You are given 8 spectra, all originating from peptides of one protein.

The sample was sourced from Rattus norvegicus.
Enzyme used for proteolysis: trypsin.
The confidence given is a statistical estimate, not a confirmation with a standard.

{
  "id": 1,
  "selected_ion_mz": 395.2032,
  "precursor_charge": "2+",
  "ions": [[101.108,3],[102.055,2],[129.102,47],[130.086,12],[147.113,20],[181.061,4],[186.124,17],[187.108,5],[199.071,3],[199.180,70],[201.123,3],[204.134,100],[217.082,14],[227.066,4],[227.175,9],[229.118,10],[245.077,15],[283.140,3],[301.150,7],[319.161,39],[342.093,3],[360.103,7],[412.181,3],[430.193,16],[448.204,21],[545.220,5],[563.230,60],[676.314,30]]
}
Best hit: LLDEDGK
Estimated confidence: confident
Could also be: none
Fragment matches: y1 = 147.113, y2 = 204.134, y3 = 319.161, y4 = 448.204, y5 = 563.230, y6 = 676.314, b2 = 227.175, y1-H2O = 129.102, y1-NH3 = 130.086, y2-H2O = 186.124, y2-NH3 = 187.108, y3-H2O = 301.150, y4-H2O = 430.193, y5-H2O = 545.220, a2 = 199.180, LD-CO internal = 201.123, DE-CO internal = 217.082, DE-H2O internal = 227.066, LD internal = 229.118, DE internal = 245.077, DED-H2O internal = 342.093, DED internal = 360.103, immonium K = 101.108, immonium E = 102.055

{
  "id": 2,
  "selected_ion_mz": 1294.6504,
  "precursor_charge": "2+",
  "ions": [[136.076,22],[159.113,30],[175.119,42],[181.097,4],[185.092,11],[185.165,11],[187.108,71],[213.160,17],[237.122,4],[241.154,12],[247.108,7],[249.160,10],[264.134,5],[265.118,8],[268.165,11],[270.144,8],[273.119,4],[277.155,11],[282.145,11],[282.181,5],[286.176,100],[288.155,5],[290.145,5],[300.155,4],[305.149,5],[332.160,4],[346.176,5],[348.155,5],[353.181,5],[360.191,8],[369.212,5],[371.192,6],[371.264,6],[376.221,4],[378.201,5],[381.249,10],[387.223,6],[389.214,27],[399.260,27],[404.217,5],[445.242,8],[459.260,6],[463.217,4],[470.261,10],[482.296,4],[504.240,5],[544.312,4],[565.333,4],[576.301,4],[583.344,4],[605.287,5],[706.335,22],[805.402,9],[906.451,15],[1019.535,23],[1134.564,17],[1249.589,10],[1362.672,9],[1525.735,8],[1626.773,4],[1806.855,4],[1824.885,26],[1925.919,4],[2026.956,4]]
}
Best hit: SVVLYTTPTTYIDDITVTTDVDR
Estimated confidence: confident
Could also be: none
Fragment matches: y1 = 175.119, y2 = 290.145, y3 = 389.214, y4 = 504.240, y5 = 605.287, y6 = 706.335, y7 = 805.402, y8 = 906.451, y9 = 1019.535, y10 = 1134.564, y11 = 1249.589, y12 = 1362.672, y13 = 1525.735, y14 = 1626.773, y16 = 1824.885, y17 = 1925.919, b2 = 187.108, b3 = 286.176, b4 = 399.260, y2-NH3 = 273.119, b3-H2O = 268.165, b4-H2O = 381.249, b5-H2O = 544.312, a2 = 159.113, a4 = 371.264, VL-CO internal = 185.165, VL internal = 213.160, YT-CO internal = 237.122, YT-H2O internal = 247.108, LY-CO internal = 249.160, YT internal = 265.118, LY internal = 277.155, TTP-H2O internal = 282.145, TTP internal = 300.155, LYT-H2O internal = 360.191, VLY internal = 376.221, LYT internal = 378.201, YTTP internal = 463.217, PTTYI internal = 576.301, immonium Y = 136.076

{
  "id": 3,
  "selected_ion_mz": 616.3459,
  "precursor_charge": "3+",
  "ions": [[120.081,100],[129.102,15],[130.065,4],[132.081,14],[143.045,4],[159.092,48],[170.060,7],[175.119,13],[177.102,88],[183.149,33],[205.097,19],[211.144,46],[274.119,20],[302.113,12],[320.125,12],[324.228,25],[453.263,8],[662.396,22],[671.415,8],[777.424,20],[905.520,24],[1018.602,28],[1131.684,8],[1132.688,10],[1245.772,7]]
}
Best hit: GFDWPLLIKDFNLLR
Estimated confidence: confident
Could also be: none
Fragment matches: y1 = 175.119, y5 = 662.396, y6 = 777.424, y7 = 905.520, y7^2 = 453.263, y8 = 1018.602, y9 = 1131.684, y11^2 = 671.415, b2 = 205.097, b3 = 320.125, b3-H2O = 302.113, a2 = 177.102, PL-CO internal = 183.149, PL internal = 211.144, PLL internal = 324.228, immonium F = 120.081, immonium W = 159.092, y9 13C = 1132.688

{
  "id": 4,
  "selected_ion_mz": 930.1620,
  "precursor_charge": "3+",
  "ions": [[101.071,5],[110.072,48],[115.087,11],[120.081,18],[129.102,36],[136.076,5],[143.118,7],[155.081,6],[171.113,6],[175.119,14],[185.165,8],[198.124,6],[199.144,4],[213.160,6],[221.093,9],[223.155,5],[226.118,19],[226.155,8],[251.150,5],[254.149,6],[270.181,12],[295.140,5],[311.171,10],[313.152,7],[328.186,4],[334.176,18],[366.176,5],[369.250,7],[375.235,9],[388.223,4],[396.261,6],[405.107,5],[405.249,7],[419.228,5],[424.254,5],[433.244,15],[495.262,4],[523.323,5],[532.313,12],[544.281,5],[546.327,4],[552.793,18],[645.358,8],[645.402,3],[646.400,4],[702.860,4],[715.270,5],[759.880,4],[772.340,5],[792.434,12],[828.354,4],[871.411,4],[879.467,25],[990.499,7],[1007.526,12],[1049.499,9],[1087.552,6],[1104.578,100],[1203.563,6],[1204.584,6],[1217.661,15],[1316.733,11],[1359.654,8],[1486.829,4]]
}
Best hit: YGIVVIDEC(+57.02)PGVGIVLPQSFGNVSLR
Estimated confidence: confident
Could also be: none
Fragment matches: y1 = 175.119, y3 = 375.235, y7 = 792.434, y8 = 879.467, y9 = 1007.526, y10 = 1104.578, y10^2 = 552.793, y11 = 1217.661, y12 = 1316.733, y14 = 1486.829, b2 = 221.093, b3 = 334.176, b4 = 433.244, b5 = 532.313, b6 = 645.402, b9 = 1049.499, b11 = 1203.563, b13 = 1359.654, y9-NH3 = 990.499, y9-H2O^2 = 495.262, y10-NH3 = 1087.552, y10-NH3^2 = 544.281, a4 = 405.249, GI-CO internal = 143.118, PG internal = 155.081, GI internal = 171.113, IV-CO internal = 185.165, PQ-CO internal = 198.124, VV internal = 199.144, IV internal = 213.160, PQ internal = 226.118, PGV internal = 254.149, GIV internal = 270.181, PQS-H2O internal = 295.140, PGVG internal = 311.171, PQS internal = 313.152, VID internal = 328.186, GIVV internal = 369.250, DEC(+57.02) internal = 405.107, PGVGI internal = 424.254, PGVGIV internal = 523.323, immonium Q = 101.071, immonium F = 120.081, immonium Y = 136.076

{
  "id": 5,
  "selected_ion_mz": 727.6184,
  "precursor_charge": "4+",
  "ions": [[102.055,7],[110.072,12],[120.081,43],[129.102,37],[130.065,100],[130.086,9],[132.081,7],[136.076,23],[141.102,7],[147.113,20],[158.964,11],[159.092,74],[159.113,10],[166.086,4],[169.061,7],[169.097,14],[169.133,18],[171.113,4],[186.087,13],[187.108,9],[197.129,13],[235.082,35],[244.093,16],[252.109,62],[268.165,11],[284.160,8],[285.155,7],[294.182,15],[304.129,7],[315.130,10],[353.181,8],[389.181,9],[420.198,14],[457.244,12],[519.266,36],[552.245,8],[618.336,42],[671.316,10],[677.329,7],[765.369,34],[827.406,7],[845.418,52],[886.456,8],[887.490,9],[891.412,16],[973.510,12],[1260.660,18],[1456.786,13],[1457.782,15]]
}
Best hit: NHPAVVM(+15.99)WSVANEPVSSLKPAGYYFK
Estimated confidence: confident
Could also be: none
Fragment matches: y1 = 147.113, y2 = 294.182, y3 = 457.244, y5 = 677.329, y7 = 845.418, y8 = 973.510, y11 = 1260.660, y13 = 1456.786, b2 = 252.109, b4 = 420.198, b5 = 519.266, b6 = 618.336, b7 = 765.369, y1-H2O = 129.102, y1-NH3 = 130.086, b2-NH3 = 235.082, PA-CO internal = 141.102, SV-CO internal = 159.113, PA internal = 169.097, PV-CO internal = 169.133, AV internal = 171.113, AN internal = 186.087, SV internal = 187.108, PV internal = 197.129, NE internal = 244.093, PAV internal = 268.165, PVS internal = 284.160, VAN internal = 285.155, ANE internal = 315.130, PAGY internal = 389.181, PAGYY internal = 552.245, immonium E = 102.055, immonium H = 110.072, immonium F = 120.081, immonium Y = 136.076, immonium W = 159.092, y13 13C = 1457.782

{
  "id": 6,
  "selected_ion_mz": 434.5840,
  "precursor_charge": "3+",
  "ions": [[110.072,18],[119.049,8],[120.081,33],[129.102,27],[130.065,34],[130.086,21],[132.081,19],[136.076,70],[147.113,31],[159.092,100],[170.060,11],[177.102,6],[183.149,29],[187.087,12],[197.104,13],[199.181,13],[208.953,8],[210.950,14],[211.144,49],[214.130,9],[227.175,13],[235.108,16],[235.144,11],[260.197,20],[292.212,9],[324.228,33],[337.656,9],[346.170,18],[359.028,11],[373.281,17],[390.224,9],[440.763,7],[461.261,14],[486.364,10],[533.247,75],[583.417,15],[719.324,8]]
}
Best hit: GRGFDWPLLIK
Estimated confidence: confident
Could also be: none
Fragment matches: y1 = 147.113, y2 = 260.197, y3 = 373.281, y4 = 486.364, y5 = 583.417, y5^2 = 292.212, b2 = 214.130, b5 = 533.247, b6 = 719.324, y1-H2O = 129.102, y1-NH3 = 130.086, b2-NH3 = 197.104, PL-CO internal = 183.149, LL-CO internal = 199.181, PL internal = 211.144, LL internal = 227.175, PLL internal = 324.228, immonium F = 120.081, immonium W = 159.092

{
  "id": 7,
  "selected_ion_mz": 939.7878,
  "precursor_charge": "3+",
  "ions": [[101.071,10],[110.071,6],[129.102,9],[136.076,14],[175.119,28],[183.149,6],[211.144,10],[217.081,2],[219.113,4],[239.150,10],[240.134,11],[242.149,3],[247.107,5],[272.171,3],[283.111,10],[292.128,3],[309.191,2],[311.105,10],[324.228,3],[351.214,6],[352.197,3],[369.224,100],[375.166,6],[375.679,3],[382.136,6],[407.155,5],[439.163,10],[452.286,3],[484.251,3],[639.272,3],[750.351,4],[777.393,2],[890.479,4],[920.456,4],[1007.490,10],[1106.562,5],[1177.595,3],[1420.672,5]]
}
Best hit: M(+15.99)YQKPIIQSEYGADAVSGLHEDPPR
Estimated confidence: confident
Could also be: none
Fragment matches: y1 = 175.119, y2 = 272.171, y3 = 369.224, y4 = 484.251, y6 = 750.351, y6^2 = 375.679, y8 = 920.456, y9 = 1007.490, y10 = 1106.562, y11 = 1177.595, y14 = 1420.672, b2 = 311.105, b3 = 439.163, b6 = 777.393, b7 = 890.479, y3-H2O = 351.214, y3-NH3 = 352.197, b2-CH4SO = 247.107, b3-CH4SO = 375.166, a2 = 283.111, PI-CO internal = 183.149, PI internal = 211.144, SE internal = 217.081, IQ internal = 242.149, YQ internal = 292.128, PII internal = 324.228, HED internal = 382.136, YGAD internal = 407.155, PIIQ internal = 452.286, immonium Q = 101.071, immonium H = 110.071, immonium Y = 136.076

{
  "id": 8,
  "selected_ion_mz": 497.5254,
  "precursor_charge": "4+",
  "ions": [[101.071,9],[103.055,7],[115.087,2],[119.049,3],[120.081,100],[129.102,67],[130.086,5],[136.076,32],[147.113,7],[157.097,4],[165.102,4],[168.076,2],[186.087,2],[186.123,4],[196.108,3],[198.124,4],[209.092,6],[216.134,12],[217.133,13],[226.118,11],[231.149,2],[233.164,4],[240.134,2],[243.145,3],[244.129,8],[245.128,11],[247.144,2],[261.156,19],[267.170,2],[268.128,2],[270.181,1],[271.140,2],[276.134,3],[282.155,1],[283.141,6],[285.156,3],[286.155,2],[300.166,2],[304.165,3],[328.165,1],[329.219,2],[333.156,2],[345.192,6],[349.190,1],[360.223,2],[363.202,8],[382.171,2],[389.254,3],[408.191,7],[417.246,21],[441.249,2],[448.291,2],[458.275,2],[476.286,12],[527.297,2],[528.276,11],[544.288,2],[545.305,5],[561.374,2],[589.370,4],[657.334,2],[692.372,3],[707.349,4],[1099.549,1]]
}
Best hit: SKFLINGKPFYFQGVNK
Estimated confidence: confident
Could also be: none
Fragment matches: y1 = 147.113, y2 = 261.156, y3 = 360.223, y4 = 417.246, y5 = 545.305, y6 = 692.372, y9 = 1099.549, b2 = 216.134, b3 = 363.202, b4 = 476.286, b5 = 589.370, y1-H2O = 129.102, y1-NH3 = 130.086, y2-H2O = 243.145, y2-NH3 = 244.129, y5-NH3 = 528.276, b2-H2O = 198.124, b3-H2O = 345.192, b4-H2O = 458.275, a4 = 448.291, a5 = 561.374, GV internal = 157.097, QG internal = 186.087, GK internal = 186.123, PF-CO internal = 217.133, PF internal = 245.128, GVN internal = 271.140, FQ internal = 276.134, ING internal = 285.156, NGK internal = 300.166, FQG internal = 333.156, KFL internal = 389.254, PFY internal = 408.191, immonium Q = 101.071, immonium F = 120.081, immonium Y = 136.076

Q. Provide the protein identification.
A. Beta-glucuronidase (Gusb, P06760).

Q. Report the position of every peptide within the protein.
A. SVVLYTTPTTYIDDITVTTDVDR (216-238), LLDEDGK (261-267), SKFLINGKPFYFQGVNK (330-346), GRGFDWPLLIK (354-364), GFDWPLLIKDFNLLR (356-370), YGIVVIDECPGVGIVLPQSFGNVSLR (395-420), NHPAVVMWSVANEPVSSLKPAGYYFK (435-460), MYQKPIIQSEYGADAVSGLHEDPPR (527-551).

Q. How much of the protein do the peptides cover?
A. That is 141 of 648 residues, so 22%.